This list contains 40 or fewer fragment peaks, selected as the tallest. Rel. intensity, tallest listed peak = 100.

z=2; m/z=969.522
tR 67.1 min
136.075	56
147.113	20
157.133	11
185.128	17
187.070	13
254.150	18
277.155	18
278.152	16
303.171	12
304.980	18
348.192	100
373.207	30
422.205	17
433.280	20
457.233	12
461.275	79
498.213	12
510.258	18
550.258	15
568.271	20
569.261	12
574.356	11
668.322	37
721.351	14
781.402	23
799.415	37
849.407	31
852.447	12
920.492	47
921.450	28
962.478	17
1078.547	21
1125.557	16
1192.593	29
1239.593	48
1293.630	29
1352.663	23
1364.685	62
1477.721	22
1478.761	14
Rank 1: ALYLIATNGTPELAHPEK [99%]
Elemental formula: C88H140N22O27
Calculated mass: 1937.0258 Da
Intensity explained: 54%
Bond coverage: 11 of 17
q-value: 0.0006
Neutral mass: 1937.029 Da
Residues whose order the peaks leave open: A1-L2, G9-T10, P11-A14, P16-E17
Assignments: 348.192 (b3); 461.275 (b4); 1364.685 (y13); 136.075 (immonium Y); 920.492 (y8); 373.207 (y3); 1192.593 (y11); 1293.630 (y12); 1078.547 (y10); 147.113 (y1); 433.280 (a4); 277.155 (int. LY); 510.258 (y4); 185.128 (b2); 157.133 (a2); 574.356 (b5)

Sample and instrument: Protease for the digest: trypsin. Recorded with HCD fragmentation (instrument: Q Exactive HF-X).